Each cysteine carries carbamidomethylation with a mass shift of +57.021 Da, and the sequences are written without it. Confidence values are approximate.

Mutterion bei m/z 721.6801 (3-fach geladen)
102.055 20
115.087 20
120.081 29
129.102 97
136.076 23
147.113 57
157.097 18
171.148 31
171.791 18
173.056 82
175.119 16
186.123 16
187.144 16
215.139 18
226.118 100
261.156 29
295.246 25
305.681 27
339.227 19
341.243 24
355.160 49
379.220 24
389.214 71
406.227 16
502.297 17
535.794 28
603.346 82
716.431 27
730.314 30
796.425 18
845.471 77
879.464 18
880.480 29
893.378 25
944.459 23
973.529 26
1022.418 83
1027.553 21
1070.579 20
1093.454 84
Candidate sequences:
- (carb)-LFSSHDYEAPQEITLGANK | 0.90
Mods: carbamylation on the N-terminus; Molecular formula: C95H143N25O33; Calculated mass: 2162.0280 Da; Mass error: -4.4 ppm; Intensity explained: 71%; Protein's organism: Mus musculus; Residues whose order the peaks leave open: F2-D6, G16-A17
Annotation: 102.055 is imm. E; 120.081 is imm. F; 129.102 is a1; 136.076 is imm. Y; 147.113 is y1; 157.097 is b1; 187.144 is internal-IT-CO; 215.139 is internal-IT; 226.118 is internal-PQ; 261.156 is y2; 355.160 is internal-PQE; 389.214 is y4; 502.297 is y5; 535.794 is y10++; 603.346 is y6; 716.431 is y7; 730.314 is b6; 845.471 is y8; 893.378 is b7; 973.529 is y9; 1022.418 is b8; 1070.579 is y10; 1093.454 is b9

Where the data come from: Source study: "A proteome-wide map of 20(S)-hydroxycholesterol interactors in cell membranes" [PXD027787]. The sample was taken from Mus musculus. Experimental condition: strain: NIH3T3; material: cell lysate; extract: biotinylated 20(S)-hydroxycholesterol probe pulldown. The digestion used trypsin. The fragments were produced by HCD.